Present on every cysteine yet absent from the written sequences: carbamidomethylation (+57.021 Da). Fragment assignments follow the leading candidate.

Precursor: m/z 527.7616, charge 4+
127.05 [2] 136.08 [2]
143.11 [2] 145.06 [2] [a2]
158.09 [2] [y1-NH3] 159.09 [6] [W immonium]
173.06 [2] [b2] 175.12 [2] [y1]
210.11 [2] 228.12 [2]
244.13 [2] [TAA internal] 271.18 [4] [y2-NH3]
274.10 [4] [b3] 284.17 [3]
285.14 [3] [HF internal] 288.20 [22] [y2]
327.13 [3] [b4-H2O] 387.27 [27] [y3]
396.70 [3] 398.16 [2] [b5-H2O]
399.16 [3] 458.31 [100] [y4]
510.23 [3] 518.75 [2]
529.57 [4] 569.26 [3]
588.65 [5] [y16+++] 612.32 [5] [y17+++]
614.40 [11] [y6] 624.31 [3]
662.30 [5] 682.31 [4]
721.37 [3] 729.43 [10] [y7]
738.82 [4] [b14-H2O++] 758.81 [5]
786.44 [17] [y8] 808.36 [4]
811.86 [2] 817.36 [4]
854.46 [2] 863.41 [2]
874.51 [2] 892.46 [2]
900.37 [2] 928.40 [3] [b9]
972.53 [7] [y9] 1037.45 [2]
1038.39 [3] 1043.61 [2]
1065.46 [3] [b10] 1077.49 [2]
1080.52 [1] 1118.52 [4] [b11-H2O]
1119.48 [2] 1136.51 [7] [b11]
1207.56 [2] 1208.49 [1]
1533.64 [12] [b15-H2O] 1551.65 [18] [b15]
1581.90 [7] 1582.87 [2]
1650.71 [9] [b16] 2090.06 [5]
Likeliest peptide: DGTAAVHFEHAWGDGVAVLR
Posterior probability: 99%
Formula: C94H138N28O28; Calculated mass: 2107.0235 Da; Backbone bonds with an ion: 14 of 19; Order not fixed by the main ion series: D1-G2, A5-E9

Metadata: Proteolysis: trypsin.